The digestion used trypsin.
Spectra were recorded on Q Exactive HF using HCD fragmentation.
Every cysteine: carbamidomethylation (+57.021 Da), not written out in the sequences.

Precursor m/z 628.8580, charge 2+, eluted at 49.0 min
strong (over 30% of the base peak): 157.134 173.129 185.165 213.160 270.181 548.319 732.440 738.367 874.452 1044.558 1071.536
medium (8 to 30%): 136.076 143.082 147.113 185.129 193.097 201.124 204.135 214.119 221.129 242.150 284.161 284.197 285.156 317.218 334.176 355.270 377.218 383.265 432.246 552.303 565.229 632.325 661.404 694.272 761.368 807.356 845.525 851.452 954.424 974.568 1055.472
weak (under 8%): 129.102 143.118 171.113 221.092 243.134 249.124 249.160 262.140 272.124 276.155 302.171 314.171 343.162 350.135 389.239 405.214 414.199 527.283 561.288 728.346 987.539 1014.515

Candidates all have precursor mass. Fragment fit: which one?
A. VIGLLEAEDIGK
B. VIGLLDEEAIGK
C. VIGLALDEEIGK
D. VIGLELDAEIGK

VIGLLEAEDIGK, option A.

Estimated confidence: 0.99
Ion assignments:
147.113: y1
204.135: y2
317.218: y3
432.246: y4
561.288: y5
632.325: y6
761.368: y7
874.452: y8
987.539: y9
1044.558: y10
213.160: b2
270.181: b3
383.265: b4
129.102: y1-H2O
185.165: a2
355.270: a4
284.197: internal-IGL
314.171: internal-LEA
Looks chimeric with: ALGYLGEYLEK, 2+, precursor 628.33. Ions: b2 185.129, b3 242.150, y2 276.155, y3 389.239, b4 405.214, y4 552.303, y6 738.367, y7 851.452, y8 1014.515, y9 1071.536